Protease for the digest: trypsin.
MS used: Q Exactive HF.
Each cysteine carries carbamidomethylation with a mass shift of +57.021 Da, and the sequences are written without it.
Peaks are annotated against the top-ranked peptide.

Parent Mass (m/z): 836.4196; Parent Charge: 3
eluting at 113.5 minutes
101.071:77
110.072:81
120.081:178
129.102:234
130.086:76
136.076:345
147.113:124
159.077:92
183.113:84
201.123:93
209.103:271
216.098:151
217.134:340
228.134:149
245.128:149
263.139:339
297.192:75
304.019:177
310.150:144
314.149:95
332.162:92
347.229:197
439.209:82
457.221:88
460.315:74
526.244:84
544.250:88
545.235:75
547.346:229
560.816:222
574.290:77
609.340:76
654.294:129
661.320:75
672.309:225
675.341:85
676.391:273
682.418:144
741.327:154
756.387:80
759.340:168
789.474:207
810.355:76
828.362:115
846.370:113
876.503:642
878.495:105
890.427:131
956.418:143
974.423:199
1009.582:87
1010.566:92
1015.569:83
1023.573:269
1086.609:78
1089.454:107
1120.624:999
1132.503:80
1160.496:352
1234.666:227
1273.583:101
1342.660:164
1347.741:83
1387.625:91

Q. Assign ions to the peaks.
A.
147.11,y1 +K
347.23,y3 +SL
460.32,y4 +L
547.35,y5 +S
676.39,y6 +E
789.47,y7 +L
876.50,y8 +S
1023.57,y9 +F
1120.62,y10 +P
560.82,y10++
1234.67,y11 +N
1347.74,y12 +L
209.10,b2 +AH
310.15,b3 +T
457.22,b4 +F
544.25,b5 +S
672.31,b6 +Q
759.34,b7 +S
846.37,b8 +S
974.42,b9 +Q
1089.45,b10 +N[Deamidated]
545.24,b10++
1160.50,b11 +A
1273.58,b12 +L
1387.63,b13 +N
129.10,y1-H2O
130.09,y1-NH3
439.21,b4-H2O
526.24,b5-H2O
654.29,b6-H2O
741.33,b7-H2O
828.36,b8-H2O
956.42,b9-H2O
1132.50,a11
183.11,internal-SL-H2O
201.12,internal-SL
216.10,internal-SQ
217.13,internal-PF-CO
228.13,internal-LN
245.13,internal-PF
314.15,internal-PFS-H2O
332.16,internal-PFS
574.29,internal-PFSLE
661.32,internal-PFSLES
101.07,immonium Q
110.07,immonium H
120.08,immonium F

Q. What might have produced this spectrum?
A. AHTFSQSSQN[Deamidated]ALNPFSLESLSLK (0.99)

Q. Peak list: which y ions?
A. y1, y3, y4, y5, y6, y7, y8, y9, y10, y11 and y12.